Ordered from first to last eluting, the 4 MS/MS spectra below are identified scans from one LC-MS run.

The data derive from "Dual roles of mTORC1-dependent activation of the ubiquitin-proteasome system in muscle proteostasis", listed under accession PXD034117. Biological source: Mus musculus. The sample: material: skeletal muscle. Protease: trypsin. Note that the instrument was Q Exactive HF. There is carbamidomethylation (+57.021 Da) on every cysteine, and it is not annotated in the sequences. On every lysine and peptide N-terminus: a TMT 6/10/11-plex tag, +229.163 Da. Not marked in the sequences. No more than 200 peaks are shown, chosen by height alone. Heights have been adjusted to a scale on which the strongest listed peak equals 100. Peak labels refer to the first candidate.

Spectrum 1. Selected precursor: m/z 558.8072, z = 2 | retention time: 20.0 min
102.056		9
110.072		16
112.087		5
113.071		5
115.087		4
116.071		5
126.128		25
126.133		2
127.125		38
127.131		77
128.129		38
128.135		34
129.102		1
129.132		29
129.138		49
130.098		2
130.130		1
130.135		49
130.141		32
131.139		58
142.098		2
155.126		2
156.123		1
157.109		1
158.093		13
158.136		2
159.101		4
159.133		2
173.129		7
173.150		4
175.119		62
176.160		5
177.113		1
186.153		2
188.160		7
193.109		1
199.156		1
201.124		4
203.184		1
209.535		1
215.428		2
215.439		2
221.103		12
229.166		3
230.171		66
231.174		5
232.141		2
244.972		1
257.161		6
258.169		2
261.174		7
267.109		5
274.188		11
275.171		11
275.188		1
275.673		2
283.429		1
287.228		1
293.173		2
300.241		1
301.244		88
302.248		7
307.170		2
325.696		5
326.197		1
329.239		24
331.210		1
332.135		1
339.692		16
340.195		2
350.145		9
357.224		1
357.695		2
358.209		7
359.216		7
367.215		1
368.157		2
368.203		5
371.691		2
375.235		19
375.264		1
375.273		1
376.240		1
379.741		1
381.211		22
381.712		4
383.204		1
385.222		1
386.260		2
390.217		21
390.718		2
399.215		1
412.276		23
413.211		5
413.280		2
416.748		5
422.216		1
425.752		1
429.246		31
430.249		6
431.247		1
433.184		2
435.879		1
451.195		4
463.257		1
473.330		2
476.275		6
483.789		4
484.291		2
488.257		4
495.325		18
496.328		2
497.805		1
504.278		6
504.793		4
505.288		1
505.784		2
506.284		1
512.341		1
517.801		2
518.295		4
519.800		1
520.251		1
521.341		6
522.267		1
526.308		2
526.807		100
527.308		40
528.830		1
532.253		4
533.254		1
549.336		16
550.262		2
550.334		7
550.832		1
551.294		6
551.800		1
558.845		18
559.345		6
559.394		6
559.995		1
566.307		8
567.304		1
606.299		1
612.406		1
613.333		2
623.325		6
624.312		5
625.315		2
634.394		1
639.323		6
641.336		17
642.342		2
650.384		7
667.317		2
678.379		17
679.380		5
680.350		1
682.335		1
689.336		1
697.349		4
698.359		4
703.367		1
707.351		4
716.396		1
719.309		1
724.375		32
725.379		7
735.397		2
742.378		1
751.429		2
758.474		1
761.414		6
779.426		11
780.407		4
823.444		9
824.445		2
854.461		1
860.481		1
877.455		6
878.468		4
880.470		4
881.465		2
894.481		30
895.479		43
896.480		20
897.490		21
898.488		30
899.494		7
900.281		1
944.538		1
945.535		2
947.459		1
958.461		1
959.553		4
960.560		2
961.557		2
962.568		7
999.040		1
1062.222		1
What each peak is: 175.119 (y(1)); 274.188 (y(2)); 375.235 (y(3)); 504.278 (y(4)); 641.336 (y(5)); 329.239 (b(1)); 476.275 (b(2)); 613.333 (b(3)); 742.378 (b(4)); 371.691 (b(4)^2); 422.216 (b(5)^2); 157.109 (y(1)-H2O); 158.093 (y(1)-NH3); 257.161 (y(2)-NH3); 357.224 (y(3)-H2O); 358.209 (y(3)-NH3); 623.325 (y(5)-H2O); 624.312 (y(5)-NH3); 724.375 (y(6)-CH4SO); 412.276 (b(2)-CH4SO); 549.336 (b(3)-CH4SO); 678.379 (b(4)-CH4SO); 779.426 (b(5)-CH4SO); 413.211 (b(5)-H2O^2); 301.244 (a(1)); 526.807 (prec-CH4SO^2); 350.145 (internal-HET-H2O); 368.157 (internal-HET); 102.056 (imm E); 110.072 (imm H); 112.087 (imm R-NH3); 230.171 (tag ion); 126.128 (tag reporter); 126.133 (tag reporter); 127.125 (tag reporter); 127.131 (tag reporter); 128.129 (tag reporter); 128.135 (tag reporter); 129.132 (tag reporter); 129.138 (tag reporter); 130.130 (tag reporter); 130.135 (tag reporter); 130.141 (tag reporter); 131.139 (tag reporter); 231.174 (tag ion 13C); 302.248 (a(1) 13C); 376.240 (y(3) 13C); 413.280 (b(2)-CH4SO 13C); 527.308 (prec-CH4SO^2 13C); 550.334 (b(3)-CH4SO 13C); 625.315 (y(5)-NH3 13C); 642.342 (y(5) 13C); 679.380 (b(4)-CH4SO 13C); 725.379 (y(6)-CH4SO 13C)
Sequence: VM[Oxidation]HETVR
ID confidence: 99%
Alternatives: none
PTMs: oxidation on M2; Calculated mass: 1115.5960 Da; Protein: Hexokinase-2 (Hk2, O08528); Position in protein: 874-880; Precursor neutral mass: 1115.600 Da

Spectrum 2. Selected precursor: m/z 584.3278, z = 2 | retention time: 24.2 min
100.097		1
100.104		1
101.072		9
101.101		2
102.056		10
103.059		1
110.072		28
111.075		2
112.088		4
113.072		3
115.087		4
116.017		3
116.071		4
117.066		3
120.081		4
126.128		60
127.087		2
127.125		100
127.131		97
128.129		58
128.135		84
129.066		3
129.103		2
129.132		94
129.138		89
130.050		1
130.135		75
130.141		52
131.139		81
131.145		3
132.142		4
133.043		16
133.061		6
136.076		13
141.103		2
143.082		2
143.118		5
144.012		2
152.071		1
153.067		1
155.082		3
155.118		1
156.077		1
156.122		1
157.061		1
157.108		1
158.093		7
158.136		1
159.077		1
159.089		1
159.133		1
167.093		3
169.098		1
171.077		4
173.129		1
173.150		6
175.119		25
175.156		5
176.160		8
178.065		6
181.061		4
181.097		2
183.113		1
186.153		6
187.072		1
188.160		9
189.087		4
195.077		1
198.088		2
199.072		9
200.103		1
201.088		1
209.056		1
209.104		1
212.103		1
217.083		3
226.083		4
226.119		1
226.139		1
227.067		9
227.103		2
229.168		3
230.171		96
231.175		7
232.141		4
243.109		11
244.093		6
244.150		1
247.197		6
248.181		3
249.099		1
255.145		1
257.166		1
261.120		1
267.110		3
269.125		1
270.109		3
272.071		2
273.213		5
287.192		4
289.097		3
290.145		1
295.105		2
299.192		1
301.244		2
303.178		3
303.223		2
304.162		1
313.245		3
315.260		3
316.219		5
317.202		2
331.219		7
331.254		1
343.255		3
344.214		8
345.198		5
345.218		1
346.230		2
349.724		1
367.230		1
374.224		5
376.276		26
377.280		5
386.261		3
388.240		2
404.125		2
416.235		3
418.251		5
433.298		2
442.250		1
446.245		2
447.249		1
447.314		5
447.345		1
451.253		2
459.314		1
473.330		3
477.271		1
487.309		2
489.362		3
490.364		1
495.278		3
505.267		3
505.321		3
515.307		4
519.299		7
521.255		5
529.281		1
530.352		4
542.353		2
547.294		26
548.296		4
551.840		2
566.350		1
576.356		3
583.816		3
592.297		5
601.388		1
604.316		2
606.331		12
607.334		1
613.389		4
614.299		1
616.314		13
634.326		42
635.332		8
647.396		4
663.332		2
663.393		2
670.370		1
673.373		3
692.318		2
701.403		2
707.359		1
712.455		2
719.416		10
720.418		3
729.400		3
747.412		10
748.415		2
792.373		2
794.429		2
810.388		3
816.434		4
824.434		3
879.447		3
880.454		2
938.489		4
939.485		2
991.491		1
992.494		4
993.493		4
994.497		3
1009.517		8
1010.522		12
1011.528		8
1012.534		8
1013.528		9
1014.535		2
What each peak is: 376.276 (y(1)); 505.321 (y(2)); 576.356 (y(3)); 663.393 (y(4)); 794.429 (y(5)); 287.192 (b(1)); 374.224 (b(2)); 505.267 (b(3)); 592.297 (b(4)); 663.332 (b(5)); 792.373 (b(6)); 487.309 (y(2)-H2O); 346.230 (a(2)); 477.271 (a(3)); 102.056 (imm E); 230.171 (tag ion); 126.128 (tag reporter); 127.125 (tag reporter); 127.131 (tag reporter); 128.129 (tag reporter); 128.135 (tag reporter); 129.132 (tag reporter); 129.138 (tag reporter); 130.135 (tag reporter); 130.141 (tag reporter); 131.139 (tag reporter); 131.145 (tag reporter); 103.059 (imm E 13C); 132.142 (tag reporter 13C); 231.175 (tag ion 13C); 377.280 (y(1) 13C)
Sequence: GSMSAEK
ID confidence: 90%
Alternatives: none
PTMs: only the fixed ones; Calculated mass: 1166.6371 Da; Protein: Endothelial cell-specific chemotaxis regulator (Ecscr, Q3TZW0); Position in protein: 206-212; Precursor neutral mass: 1166.641 Da

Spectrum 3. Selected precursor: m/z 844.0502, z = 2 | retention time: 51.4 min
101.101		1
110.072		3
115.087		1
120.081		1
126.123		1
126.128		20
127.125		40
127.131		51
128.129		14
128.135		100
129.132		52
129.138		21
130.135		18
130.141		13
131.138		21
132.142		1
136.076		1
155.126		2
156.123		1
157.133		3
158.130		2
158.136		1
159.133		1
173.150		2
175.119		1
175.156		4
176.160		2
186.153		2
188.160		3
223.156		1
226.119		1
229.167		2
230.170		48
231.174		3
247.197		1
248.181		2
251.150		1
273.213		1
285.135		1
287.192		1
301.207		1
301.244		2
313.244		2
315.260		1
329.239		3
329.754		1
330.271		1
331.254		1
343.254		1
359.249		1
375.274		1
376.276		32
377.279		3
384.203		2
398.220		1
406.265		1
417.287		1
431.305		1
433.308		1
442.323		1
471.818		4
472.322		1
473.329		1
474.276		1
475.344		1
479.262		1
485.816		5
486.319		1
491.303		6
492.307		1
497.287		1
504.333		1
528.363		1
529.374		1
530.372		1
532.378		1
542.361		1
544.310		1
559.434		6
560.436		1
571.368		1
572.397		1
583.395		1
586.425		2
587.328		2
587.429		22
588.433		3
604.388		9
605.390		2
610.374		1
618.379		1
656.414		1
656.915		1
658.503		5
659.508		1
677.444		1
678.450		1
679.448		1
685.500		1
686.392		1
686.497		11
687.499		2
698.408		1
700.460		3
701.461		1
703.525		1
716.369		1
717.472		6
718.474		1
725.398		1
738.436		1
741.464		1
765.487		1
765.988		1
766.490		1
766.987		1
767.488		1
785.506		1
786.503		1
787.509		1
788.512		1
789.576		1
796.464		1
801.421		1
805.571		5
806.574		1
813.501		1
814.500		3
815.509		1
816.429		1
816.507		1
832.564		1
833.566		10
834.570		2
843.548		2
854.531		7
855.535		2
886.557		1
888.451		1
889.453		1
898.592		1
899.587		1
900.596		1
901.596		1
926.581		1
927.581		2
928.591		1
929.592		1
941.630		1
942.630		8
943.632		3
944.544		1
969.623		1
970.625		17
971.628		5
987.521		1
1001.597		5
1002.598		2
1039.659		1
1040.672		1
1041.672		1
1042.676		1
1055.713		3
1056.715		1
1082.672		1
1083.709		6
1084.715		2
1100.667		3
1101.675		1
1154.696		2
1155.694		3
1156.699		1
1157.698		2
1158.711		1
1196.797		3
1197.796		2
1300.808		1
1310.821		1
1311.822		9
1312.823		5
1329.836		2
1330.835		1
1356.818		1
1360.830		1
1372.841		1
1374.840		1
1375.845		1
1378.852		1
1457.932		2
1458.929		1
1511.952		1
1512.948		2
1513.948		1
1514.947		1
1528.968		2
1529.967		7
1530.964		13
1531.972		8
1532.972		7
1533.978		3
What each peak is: 376.276 (y(1)); 491.303 (y(2)); 604.388 (y(3)); 717.472 (y(4)); 854.531 (y(5)); 1001.597 (y(6)); 1100.667 (y(7)); 587.429 (b(1)); 686.497 (b(2)); 833.566 (b(3)); 970.625 (b(4)); 485.816 (b(4)^2); 1083.709 (b(5)); 542.361 (b(5)^2); 1196.797 (b(6)); 1311.822 (b(7)); 656.414 (b(7)^2); 359.249 (y(1)-NH3); 474.276 (y(2)-NH3); 559.434 (a(1)); 658.503 (a(2)); 805.571 (a(3)); 942.630 (a(4)); 1055.713 (a(5)); 223.156 (internal-HI-CO); 251.150 (internal-HI); 285.135 (internal-FH); 384.203 (internal-VFH); 398.220 (internal-FHI); 479.262 (internal-HILD); 497.287 (internal-VFHI); 110.072 (imm H); 120.081 (imm F); 230.170 (tag ion); 126.123 (tag reporter); 126.128 (tag reporter); 127.125 (tag reporter); 127.131 (tag reporter); 128.129 (tag reporter); 128.135 (tag reporter); 129.132 (tag reporter); 129.138 (tag reporter); 130.135 (tag reporter); 130.141 (tag reporter); 131.138 (tag reporter); 132.142 (tag reporter 13C); 231.174 (tag ion 13C); 377.279 (y(1) 13C); 486.319 (b(4)^2 13C); 492.307 (y(2) 13C); 560.436 (a(1) 13C); 588.433 (b(1) 13C); 605.390 (y(3) 13C); 656.915 (b(7)^2 13C); 659.508 (a(2) 13C); 687.499 (b(2) 13C); 718.474 (y(4) 13C); 806.574 (a(3) 13C); 834.570 (b(3) 13C); 855.535 (y(5) 13C); 943.632 (a(4) 13C); 971.628 (b(4) 13C); 1002.598 (y(6) 13C); 1056.715 (a(5) 13C); 1084.715 (b(5) 13C); 1101.675 (y(7) 13C); 1197.796 (b(6) 13C); 1312.823 (b(7) 13C)
Sequence: KVFHILDK
ID confidence: 99%
Alternatives: none
PTMs: only the fixed ones; Calculated mass: 1686.0801 Da; Protein: Parvalbumin alpha (Pvalb, P32848); Position in protein: 46-53; Precursor neutral mass: 1686.086 Da
Likely co-fragmented peptide: VLEDNSVPQVK (2+, m/z 843.50): 442.323 (b(2)); 475.344 (y(2)); 571.368 (b(3)); 686.392 (b(4)); 700.460 (y(4)); 886.557 (y(6))

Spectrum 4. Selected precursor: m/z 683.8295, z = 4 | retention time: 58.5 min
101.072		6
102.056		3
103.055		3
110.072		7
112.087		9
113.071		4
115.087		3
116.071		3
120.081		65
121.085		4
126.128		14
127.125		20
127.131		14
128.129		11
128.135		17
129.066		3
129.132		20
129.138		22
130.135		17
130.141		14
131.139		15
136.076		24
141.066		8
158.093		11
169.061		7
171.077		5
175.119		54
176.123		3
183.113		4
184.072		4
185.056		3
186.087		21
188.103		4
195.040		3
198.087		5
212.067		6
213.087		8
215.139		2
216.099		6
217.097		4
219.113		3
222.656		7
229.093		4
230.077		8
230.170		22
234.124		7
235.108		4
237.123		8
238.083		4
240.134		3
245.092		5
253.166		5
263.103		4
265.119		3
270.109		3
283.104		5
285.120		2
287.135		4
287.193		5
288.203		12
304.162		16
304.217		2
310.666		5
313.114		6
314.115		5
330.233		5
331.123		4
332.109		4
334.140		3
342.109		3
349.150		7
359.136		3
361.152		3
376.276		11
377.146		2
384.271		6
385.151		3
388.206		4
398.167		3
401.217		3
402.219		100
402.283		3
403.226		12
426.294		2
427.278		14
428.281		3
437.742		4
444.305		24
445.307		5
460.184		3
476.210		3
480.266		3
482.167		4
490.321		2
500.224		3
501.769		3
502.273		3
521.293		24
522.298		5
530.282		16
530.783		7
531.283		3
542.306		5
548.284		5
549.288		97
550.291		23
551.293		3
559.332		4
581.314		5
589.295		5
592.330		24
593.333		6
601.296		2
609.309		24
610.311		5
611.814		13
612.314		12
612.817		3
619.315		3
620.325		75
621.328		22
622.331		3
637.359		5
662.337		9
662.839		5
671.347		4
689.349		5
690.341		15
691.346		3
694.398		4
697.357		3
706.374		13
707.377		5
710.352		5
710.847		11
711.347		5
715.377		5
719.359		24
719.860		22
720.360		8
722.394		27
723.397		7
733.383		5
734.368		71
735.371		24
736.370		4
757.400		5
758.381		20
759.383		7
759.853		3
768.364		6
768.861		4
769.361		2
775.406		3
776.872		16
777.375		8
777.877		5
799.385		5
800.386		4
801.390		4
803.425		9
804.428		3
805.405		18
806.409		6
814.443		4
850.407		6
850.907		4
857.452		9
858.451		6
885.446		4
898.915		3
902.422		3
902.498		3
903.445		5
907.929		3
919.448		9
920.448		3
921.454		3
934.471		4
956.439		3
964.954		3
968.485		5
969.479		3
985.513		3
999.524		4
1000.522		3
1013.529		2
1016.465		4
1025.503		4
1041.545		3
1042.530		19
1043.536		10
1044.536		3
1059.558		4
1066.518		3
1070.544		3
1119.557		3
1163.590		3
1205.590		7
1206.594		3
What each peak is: 175.119 (y(1)); 444.305 (y(3)); 222.656 (y(3)^2); 559.332 (y(4)); 775.406 (y(6)); 388.206 (y(6)^2); 437.742 (y(7)^2); 501.769 (y(8)^2); 1059.558 (y(9)); 530.282 (y(9)^2); 611.814 (y(10)^2); 662.337 (y(11)^2); 719.359 (y(12)^2); 776.872 (y(13)^2); 850.407 (y(14)^2); 287.193 (b(1)); 402.219 (b(2)); 549.288 (b(3)); 620.325 (b(4)); 734.368 (b(5)); 805.405 (b(6)); 919.448 (b(7)); 158.093 (y(1)-NH3); 426.294 (y(3)-H2O); 427.278 (y(3)-NH3); 542.306 (y(4)-NH3); 671.347 (y(5)-NH3); 757.400 (y(6)-H2O); 758.381 (y(6)-NH3); 857.452 (y(7)-NH3); 985.513 (y(8)-NH3); 1041.545 (y(9)-H2O); 1042.530 (y(9)-NH3); 1205.590 (y(10)-NH3); 710.352 (y(12)-H2O^2); 710.847 (y(12)-NH3^2); 768.364 (y(13)-NH3^2); 898.915 (y(15)-NH3^2); 902.422 (b(7)-NH3); 1016.465 (b(8)-NH3); 521.293 (a(3)); 592.330 (a(4)); 706.374 (a(5)); 186.087 (internal-AN); 188.103 (internal-NT-CO); 198.087 (internal-NT-H2O); 216.099 (internal-NT); 219.113 (internal-FA); 229.093 (internal-NN); 230.077 (internal-DN); 235.108 (internal-DF-CO); 237.123 (internal-TY-CO); 263.103 (internal-DF); 265.119 (internal-TY); 313.114 (internal-DNT-H2O); 331.123 (internal-DNT); 332.109 (internal-SED); 334.140 (internal-DFA); 349.150 (internal-YGQ); 377.146 (internal-NFD); 101.072 (imm Q); 102.056 (imm E); 112.087 (imm R-NH3); 120.081 (imm F); 136.076 (imm Y); 230.170 (tag ion); 126.128 (tag reporter); 127.125 (tag reporter); 127.131 (tag reporter); 128.129 (tag reporter); 128.135 (tag reporter); 129.132 (tag reporter); 129.138 (tag reporter); 130.135 (tag reporter); 130.141 (tag reporter); 131.139 (tag reporter); 121.085 (imm F 13C); 176.123 (y(1) 13C); 403.226 (b(2) 13C); 428.281 (y(3)-NH3 13C); 445.307 (y(3) 13C); 502.273 (y(8)^2 13C); 522.298 (a(3) 13C); 530.783 (y(9)^2 13C); 531.283 (y(9)^2 13C2); 550.291 (b(3) 13C); 551.293 (b(3) 13C2); 593.333 (a(4) 13C); 612.314 (y(10)^2 13C); 612.817 (y(10)^2 13C2); 621.328 (b(4) 13C); 622.331 (b(4) 13C2); 662.839 (y(11)^2 13C); 707.377 (a(5) 13C); 711.347 (y(12)-NH3^2 13C); 719.860 (y(12)^2 13C); 720.360 (y(12)^2 13C2); 735.371 (b(5) 13C); 736.370 (b(5) 13C2); 759.383 (y(6)-NH3 13C); 768.861 (y(13)-NH3^2 13C); 769.361 (y(13)-NH3^2 13C2); 777.375 (y(13)^2 13C); 777.877 (y(13)^2 13C2); 806.409 (b(6) 13C); 850.907 (y(14)^2 13C); 858.451 (y(7)-NH3 13C); 920.448 (b(7) 13C); 921.454 (b(7) 13C2); 1043.536 (y(9)-NH3 13C); 1044.536 (y(9)-NH3 13C2); 1206.594 (y(10)-NH3 13C)
Sequence: GDFANANNFDNTYGQVSEDLRR
ID confidence: 99%
Alternatives: none
PTMs: only the fixed ones; Calculated mass: 2731.2789 Da; Protein: Fibrinogen alpha chain (Fga, E9PV24); Position in protein: 116-137; Precursor neutral mass: 2731.289 Da